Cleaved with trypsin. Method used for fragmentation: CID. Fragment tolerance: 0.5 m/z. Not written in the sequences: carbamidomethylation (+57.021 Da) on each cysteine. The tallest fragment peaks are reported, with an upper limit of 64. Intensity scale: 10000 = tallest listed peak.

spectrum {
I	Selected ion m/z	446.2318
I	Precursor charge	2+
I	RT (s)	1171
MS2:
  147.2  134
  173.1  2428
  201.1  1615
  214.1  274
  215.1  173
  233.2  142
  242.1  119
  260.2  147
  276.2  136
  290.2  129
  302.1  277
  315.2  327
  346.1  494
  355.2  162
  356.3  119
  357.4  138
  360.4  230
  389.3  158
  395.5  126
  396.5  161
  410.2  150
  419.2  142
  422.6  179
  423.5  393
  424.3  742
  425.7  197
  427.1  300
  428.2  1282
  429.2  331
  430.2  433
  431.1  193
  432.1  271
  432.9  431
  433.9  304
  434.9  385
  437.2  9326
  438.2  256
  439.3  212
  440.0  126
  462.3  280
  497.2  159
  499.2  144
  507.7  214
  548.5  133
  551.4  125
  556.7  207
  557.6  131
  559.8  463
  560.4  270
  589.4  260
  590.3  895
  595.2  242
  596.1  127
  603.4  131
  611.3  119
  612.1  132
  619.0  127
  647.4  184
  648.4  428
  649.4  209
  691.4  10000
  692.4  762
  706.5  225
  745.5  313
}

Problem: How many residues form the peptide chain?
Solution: A total of 7 residues.

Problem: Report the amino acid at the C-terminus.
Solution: Lysine (K)

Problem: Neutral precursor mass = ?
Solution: 890.449 Da, calculated as (m/z − 1.00728) × 2.

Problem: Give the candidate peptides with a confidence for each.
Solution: SITQWEK
Posterior probability: 90%
Could also be: none found

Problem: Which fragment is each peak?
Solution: 173.1 [a2+]; 201.1 [b2+]; 302.1 [b3+]; 430.2 [b4+]; 437.2 [parent-H2O++]; 462.3 [y3+]; 590.3 [y4+]; 691.4 [y5+]; 692.4 [y5+ isotope]; 745.5 [b6+]

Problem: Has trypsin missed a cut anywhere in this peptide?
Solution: Missed cleavages: none.

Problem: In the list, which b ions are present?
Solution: b2, b3, b4 and b6.

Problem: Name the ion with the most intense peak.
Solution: Assignment for m/z 691.4: y5+, i.e. the last 5 residues (TQWEK), charge 1+.